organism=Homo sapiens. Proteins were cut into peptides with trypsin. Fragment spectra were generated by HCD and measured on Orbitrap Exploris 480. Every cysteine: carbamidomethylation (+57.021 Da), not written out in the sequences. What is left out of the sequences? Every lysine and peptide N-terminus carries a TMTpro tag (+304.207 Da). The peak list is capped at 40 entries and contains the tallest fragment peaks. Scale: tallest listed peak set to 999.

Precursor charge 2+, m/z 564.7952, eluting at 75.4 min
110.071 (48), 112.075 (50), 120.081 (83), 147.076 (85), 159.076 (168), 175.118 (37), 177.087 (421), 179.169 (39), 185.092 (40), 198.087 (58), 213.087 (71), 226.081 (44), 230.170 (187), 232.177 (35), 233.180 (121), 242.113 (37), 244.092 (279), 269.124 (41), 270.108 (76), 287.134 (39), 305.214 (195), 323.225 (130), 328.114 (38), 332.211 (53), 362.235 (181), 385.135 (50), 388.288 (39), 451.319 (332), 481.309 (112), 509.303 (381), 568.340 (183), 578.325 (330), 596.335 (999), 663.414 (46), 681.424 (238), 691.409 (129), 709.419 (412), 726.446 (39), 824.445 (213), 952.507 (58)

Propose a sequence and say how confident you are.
{"GFSLDQTG": "99%"}

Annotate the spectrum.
{"596.335": "b3", "177.087": "y2", "709.419": "b4", "509.303": "b2", "578.325": "b3-H2O", "244.092": "internal DQ", "681.424": "a4", "824.445": "b5", "305.214": "cleaved tag", "568.340": "a3", "362.235": "b1", "159.076": "y2-H2O", "691.409": "b4-H2O", "481.309": "a2", "120.081": "immonium F", "952.507": "b6", "287.134": "y3-H2O"}